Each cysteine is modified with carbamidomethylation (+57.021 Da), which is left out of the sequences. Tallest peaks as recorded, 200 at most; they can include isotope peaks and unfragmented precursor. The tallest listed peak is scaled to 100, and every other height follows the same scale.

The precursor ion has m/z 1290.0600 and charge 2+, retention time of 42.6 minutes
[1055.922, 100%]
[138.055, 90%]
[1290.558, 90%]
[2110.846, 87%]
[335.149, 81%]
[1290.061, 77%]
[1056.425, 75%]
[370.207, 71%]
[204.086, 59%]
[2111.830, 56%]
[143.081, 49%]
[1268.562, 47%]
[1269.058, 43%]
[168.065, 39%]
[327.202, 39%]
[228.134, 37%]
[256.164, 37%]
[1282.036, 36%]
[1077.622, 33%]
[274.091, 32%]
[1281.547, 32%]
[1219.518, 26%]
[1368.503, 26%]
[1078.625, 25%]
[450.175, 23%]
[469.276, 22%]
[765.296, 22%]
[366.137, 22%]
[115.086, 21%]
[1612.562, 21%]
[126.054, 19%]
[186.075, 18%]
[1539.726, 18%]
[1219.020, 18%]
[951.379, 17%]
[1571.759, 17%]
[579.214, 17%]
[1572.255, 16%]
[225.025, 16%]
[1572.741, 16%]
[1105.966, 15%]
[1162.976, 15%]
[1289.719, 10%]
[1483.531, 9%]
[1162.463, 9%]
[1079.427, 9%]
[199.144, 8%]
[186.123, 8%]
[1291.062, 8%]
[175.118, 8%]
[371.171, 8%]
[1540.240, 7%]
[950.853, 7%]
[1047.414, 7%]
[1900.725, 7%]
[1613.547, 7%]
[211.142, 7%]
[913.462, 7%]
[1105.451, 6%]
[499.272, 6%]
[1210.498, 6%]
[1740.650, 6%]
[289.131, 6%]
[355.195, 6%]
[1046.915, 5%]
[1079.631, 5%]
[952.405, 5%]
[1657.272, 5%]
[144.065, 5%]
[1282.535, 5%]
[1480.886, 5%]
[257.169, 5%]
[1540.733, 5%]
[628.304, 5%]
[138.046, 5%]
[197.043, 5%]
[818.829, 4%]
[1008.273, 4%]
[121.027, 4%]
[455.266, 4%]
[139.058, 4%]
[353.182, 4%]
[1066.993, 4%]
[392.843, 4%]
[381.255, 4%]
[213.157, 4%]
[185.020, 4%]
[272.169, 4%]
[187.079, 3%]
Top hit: (+43.01)-VLNVPLCKEDCEQWWEDCR - 99%
Elemental formula: C109H163N31O36S3; Precursor error: +0.6 ppm; Cleavages seen: 16 of 18; Source protein: Folate receptor alpha (FOLR1, P15328); Measured neutral mass: 2578.105 Da; Stretches of unproven order: P5-L6, C11-E12
Peak assignments: a(1) (115.086); b(1) (143.081); y(1) (175.118); int(PL) (211.142); int(LN) (228.134); b(2) (256.164); b(2) isotope (257.169); int(CK) (289.131); int(LNV) (327.202); y(2) (335.149); b(3)-NH3 (353.182); b(3) (370.207); int(PLC) (371.171); y(3) (450.175); b(4) (469.276); y(4) (579.214); y(5) (765.296); y(13)++ (950.853); y(6) (951.379); y(15)-H2O++ (1046.915); y(15)-H2O++ isotope (1047.414); y(15)++ (1055.922); y(15)++ isotope (1056.425); y(7) (1079.427); y(16)++ (1105.451); y(18)-NH3++ (1210.498); y(18)++ (1219.020); y(18)++ isotope (1219.518); precursor-NH3++ (1281.547); precursor++ (1290.061); precursor++ isotope (1290.558); precursor++ 2nd isotope (1291.062); y(9) (1368.503); y(10) (1483.531); y(11) (1612.562); y(12) (1740.650); y(15) (2110.846)

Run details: Species: Homo sapiens. Sample conditions: material: urine; clinical group: healthy; extract: protein fraction (ultrafiltration retentate, digested); fraction: fraction 3-5; method: LC-MS/MS, Q Exactive. These are HCD spectra.